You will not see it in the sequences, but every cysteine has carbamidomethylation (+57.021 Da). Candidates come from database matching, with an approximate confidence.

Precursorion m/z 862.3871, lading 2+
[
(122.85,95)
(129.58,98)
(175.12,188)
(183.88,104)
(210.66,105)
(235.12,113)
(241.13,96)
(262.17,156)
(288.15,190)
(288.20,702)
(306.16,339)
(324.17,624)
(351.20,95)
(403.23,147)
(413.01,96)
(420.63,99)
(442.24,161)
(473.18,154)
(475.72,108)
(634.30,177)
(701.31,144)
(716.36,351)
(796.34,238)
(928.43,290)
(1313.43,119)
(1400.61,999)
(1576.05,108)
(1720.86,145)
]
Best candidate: VSHPSCQPDTPDDLR
Estimated probability: 0.90
Formula: C70H110N22O27S
Error: -2.0 ppm
Matched intensity: 66%
Cleavages seen: 6 of 14
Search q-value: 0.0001
Species: Sparus aurata
Neutral mass: 1722.760 Da
Residues whose order the peaks leave open: V1-H3, P4-Q7, P8-D9, T10-D12
Assigned peaks:
175.12 y1 +R
288.20 y2 +L
403.23 y3 +D
716.36 y6 +TPD
928.43 y8 +PD
1400.61 y12
324.17 b3 +VSH
796.34 b7
306.16 b3-H2O
235.12 internal HP
473.18 internal PSCQ

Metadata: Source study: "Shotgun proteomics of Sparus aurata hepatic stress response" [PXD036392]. Species of origin: Sparus aurata. The sample: material: liver; trial: net handling; time: 45 days. Protein cleavage by trypsin. Instrument used: Q Exactive.